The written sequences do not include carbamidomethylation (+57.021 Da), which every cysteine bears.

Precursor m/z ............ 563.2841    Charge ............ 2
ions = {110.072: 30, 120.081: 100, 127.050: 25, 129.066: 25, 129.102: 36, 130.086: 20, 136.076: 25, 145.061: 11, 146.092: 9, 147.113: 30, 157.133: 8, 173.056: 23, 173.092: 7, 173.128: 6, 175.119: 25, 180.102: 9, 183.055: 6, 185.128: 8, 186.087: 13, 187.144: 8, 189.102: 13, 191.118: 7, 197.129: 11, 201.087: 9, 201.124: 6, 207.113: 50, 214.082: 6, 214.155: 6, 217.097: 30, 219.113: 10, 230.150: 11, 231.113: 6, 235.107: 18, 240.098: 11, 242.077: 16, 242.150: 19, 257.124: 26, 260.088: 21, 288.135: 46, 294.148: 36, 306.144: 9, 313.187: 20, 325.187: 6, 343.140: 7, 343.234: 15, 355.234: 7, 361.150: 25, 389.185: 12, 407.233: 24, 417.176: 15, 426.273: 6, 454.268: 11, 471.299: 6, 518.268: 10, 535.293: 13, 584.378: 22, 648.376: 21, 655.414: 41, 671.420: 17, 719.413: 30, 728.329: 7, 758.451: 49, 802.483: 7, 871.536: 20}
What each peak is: 120.081 is immonium F | 129.102 is y1-H2O | 130.086 is y1-NH3 | 145.061 is a2 | 147.113 is y1 | 173.056 is b2 | 230.150 is y2-CH4SO | 242.077 is b3-H2O | 260.088 is b3 | 288.135 is internal SFA-H2O | 294.148 is y2 | 306.144 is internal SFA | 313.187 is internal ALQ | 343.234 is y3-CH4SO | 355.234 is internal LQL | 389.185 is internal QLM(ox) | 407.233 is y3 | 426.273 is internal ALQL | 518.268 is y4-NH3 | 535.293 is y4 | 584.378 is y5-CH4SO | 648.376 is y5 | 655.414 is y6-CH4SO | 719.413 is y6 | 802.483 is y7-CH4SO
Interpretation: GDSFALQLM(ox)K - near certain
PTMs: oxidation on M9 | Molecular formula: C49H80N12O16S | Theoretical neutral mass: 1124.5536 Da

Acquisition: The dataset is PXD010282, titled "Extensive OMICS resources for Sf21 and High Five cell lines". Species in the dataset: Spodoptera frugiperda and Trichoplusia ni. Sample details: strain: Sf21; material: cells; extract: tryptic peptides, high pH reversed-phase prefractionated; method: MaxQuant Andromeda peak list, HCD FTMS. Enzymatic digestion was performed using trypsin. Fragment peaks have been charge-reduced to 1+ wherever their charge could be determined.